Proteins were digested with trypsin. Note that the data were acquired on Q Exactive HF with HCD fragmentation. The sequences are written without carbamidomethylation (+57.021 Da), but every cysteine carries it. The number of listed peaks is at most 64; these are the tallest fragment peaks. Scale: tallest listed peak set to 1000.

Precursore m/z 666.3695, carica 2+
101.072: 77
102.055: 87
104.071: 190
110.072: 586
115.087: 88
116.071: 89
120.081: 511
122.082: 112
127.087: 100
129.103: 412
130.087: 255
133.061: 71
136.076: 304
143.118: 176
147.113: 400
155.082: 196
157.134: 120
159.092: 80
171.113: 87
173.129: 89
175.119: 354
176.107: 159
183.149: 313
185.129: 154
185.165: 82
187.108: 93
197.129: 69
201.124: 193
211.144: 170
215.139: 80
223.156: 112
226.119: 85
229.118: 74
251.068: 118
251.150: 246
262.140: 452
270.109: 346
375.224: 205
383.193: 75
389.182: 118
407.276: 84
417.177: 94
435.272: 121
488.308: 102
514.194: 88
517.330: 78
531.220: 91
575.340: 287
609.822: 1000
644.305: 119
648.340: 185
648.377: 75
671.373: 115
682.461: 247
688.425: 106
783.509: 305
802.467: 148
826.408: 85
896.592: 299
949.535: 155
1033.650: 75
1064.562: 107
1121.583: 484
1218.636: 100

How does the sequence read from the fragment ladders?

The neutral mass of the precursor (m/z 666.3695, 2+) is 1330.724 Da.

The y ladder begins at 19.018 (water plus a proton) and is read from the C-terminus:
y1 147.113: +128.095 = K
y2 262.140: +115.027 = D
y3 375.224: +113.084 = L/I
y4 488.308: +113.084 = L/I
y5 575.340: +87.032 = S
y6 688.425: +113.085 = L/I
y7 802.467: +114.042 = N
y8 949.535: +147.068 = F
y9 1064.562: +115.027 = D
y10 1121.583: +57.021 = G
y11 1218.636: +97.053 = P
Remainder from the last y ion to MH+: 113.10 = L/I

With a proton (1.007) as the starting point, the b ladder from the N-terminus reads:
b2 211.144: +210.137 = a gap that may be L/I + P (this step gives no order)
b4 383.193: +172.049 = a gap that may be D + G (this step gives no order)
b6 644.305: +261.112 = a gap that may be F + N (this step gives no order)

The spectrum is assigned to LPGDFNLSLLDK, calculated mass 1330.713 Da. The mass differences alone cannot distinguish L from I.

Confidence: confident
Peak assignments: 120.081 (immonium F), 127.087 (int PG-CO), 129.103 (y1-H2O+), 130.087 (y1-NH3+), 147.113 (y1+), 155.082 (int PG), 173.129 (int LS-CO), 183.149 (a2+), 201.124 (int LS), 211.144 (b2+), 229.118 (int LD), 262.140 (y2+), 270.109 (int PGD), 375.224 (y3+), 383.193 (b4+), 417.177 (int PGDF), 488.308 (y4+), 531.220 (int PGDFN), 575.340 (y5+), 609.822 (y11++), 644.305 (b6+), 688.425 (y6+), 802.467 (y7+), 826.408 (b8-H2O+), 949.535 (y8+), 1064.562 (y9+), 1121.583 (y10+), 1218.636 (y11+)